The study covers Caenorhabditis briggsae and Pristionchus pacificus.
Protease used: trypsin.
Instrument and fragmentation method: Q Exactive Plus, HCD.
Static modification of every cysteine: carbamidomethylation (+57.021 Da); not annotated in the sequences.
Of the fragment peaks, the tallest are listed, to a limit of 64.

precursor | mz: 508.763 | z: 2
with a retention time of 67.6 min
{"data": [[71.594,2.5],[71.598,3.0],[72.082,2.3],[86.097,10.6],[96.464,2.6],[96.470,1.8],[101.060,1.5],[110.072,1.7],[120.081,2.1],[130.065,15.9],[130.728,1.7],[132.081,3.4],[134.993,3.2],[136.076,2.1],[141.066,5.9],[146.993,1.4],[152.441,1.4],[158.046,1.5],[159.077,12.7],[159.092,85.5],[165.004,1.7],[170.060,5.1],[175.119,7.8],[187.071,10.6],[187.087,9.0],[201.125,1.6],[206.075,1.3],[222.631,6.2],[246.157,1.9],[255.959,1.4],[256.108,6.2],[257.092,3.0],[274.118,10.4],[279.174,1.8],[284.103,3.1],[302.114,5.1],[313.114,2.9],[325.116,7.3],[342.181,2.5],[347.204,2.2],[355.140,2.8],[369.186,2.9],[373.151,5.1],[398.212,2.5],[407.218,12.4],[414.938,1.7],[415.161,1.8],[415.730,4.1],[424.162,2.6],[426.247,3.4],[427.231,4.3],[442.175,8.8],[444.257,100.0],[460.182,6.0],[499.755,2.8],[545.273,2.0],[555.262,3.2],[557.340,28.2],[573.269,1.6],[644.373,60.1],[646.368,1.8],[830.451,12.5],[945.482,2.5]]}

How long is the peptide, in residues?
Length: 9 residues.

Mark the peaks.
175.119 (y1), 246.157 (y2), 347.204 (y3), 444.257 (y4), 222.631 (y4^2), 557.340 (y5), 279.174 (y5^2), 644.373 (y6), 830.451 (y7), 415.730 (y7^2), 945.482 (y8), 187.071 (b2), 373.151 (b3), 460.182 (b4), 573.269 (b5), 426.247 (y4-H2O), 427.231 (y4-NH3), 407.218 (y7-NH3^2), 355.140 (b3-H2O), 442.175 (b4-H2O), 555.262 (b5-H2O), 159.077 (a2), 545.273 (a5), 499.755 (prec-H2O^2), 201.125 (int. SL), 256.108 (int. WS-H2O), 274.118 (int. WS), 302.114 (int. DW), 86.097 (imm. L/I), 159.092 (imm. W)

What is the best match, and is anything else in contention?
* ADWSLPTAR	0.99